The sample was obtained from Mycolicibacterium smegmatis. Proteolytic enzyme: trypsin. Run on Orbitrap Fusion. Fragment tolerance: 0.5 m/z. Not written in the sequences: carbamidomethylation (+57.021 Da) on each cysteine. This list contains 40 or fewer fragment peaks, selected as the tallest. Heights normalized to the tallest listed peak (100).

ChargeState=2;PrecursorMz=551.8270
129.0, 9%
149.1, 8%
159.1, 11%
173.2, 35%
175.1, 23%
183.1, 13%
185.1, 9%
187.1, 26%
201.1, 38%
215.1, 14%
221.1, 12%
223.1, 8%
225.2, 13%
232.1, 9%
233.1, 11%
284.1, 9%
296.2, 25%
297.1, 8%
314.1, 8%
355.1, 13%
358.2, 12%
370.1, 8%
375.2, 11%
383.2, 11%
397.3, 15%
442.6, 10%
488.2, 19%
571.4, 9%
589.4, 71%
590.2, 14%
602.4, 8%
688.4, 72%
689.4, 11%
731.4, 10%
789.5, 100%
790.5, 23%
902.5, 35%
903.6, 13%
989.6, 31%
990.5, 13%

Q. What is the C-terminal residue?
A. R (arginine).

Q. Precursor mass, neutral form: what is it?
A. The m/z less the proton mass (1.00728), all multiplied by 2, is 1101.639 Da.

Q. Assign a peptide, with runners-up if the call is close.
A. LSLTVTLAER (99%)

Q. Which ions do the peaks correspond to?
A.
y1 175.1
y3 375.2
y4 488.2
y5 589.4
y6 688.4
y7 789.5
y8 902.5
y9 989.6
b2 201.1
b3 314.1
y3-NH3 358.2
b2-H2O 183.1
b3-H2O 296.2
b4-H2O 397.3
a2 173.2
y6 isotope 689.4
y7 isotope 790.5
y8 isotope 903.6
y9 isotope 990.5

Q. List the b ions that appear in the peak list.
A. b2 and b3.

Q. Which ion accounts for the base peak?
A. Identity of m/z 789.5: y7 - the last 7 residues (TVTLAER), charge 1+.

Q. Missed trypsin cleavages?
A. Count: 0.